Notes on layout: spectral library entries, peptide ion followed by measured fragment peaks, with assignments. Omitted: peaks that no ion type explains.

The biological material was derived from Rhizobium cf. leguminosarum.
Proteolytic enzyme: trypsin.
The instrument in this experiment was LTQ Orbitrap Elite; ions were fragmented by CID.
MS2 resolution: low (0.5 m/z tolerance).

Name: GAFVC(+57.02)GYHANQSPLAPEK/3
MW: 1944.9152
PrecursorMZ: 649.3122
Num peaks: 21
275.92 124 y2 or b3
373.04 66 y3
375.04 95 b4
376.10 28 b4 M+1
444.16 35 y4
535.16 82 b5
596.17 100 y11++
603.16 102 b11++
606.91 709 y16+++
637.73 138 b12-H2O++
654.32 160 y6
655.28 66 y6 M+1
677.84 51 y12++
706.32 231 y13++
741.36 157 y7
742.42 31 y7 M+1
755.20 28 b7
786.34 999 y14++
835.86 562 y15++ or b16++
869.38 29 y8
909.45 156 y16++
Confidence in the match: 0.99

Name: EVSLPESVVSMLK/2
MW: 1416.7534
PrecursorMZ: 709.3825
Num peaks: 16
297.93 53 b3-H2O
316.00 30 b3
411.10 80 b4-H2O
478.10 65 y4
495.10 189 y9++
577.25 67 y5
676.20 64 y6
742.27 54 b7
763.29 29 y7
823.43 27 b8-H2O
892.26 31 y8
940.35 29 b9
971.37 29 y9-H2O
989.44 999 y9
990.45 44 y9 M+1
1189.48 163 y11
Confidence in the match: 0.99

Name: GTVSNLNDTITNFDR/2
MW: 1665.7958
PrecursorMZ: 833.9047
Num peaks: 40
289.91 92 y2
437.02 238 y3
438.03 66 y3 M+1
441.93 68 b5-NH3
551.03 292 y4
552.05 88 y4 M+1
554.11 104 b6-H2O
555.08 137 b6-NH3
572.17 111 b6
652.17 962 y5
653.16 262 y5 M+1
668.17 72 b7-H2O
669.16 73 b7-NH3
705.12 200 y12++
755.22 129 y13++
765.21 247 y6
766.22 148 y6 M+1
801.19 119 b8
824.84 67 precursor-H2O++
866.30 335 y7
867.26 114 y7 M+1
963.33 102 y8-H2O
981.29 425 y8
982.29 195 y8 M+1
997.35 171 b10-H2O
1015.37 189 b10
1016.33 81 b10 M+1
1078.30 94 y9-NH3
1079.29 74 y9-NH3 M+1
1095.37 999 y9
1096.32 362 y9 M+1
1098.35 76 b11-H2O
1208.40 231 y10
1209.40 152 y10 M+1
1213.43 84 b12-NH3
1322.41 171 y11
1323.39 93 y11 M+1
1377.47 64 b13
1409.53 169 y12
1410.48 120 y12 M+1
Confidence in the match: 0.99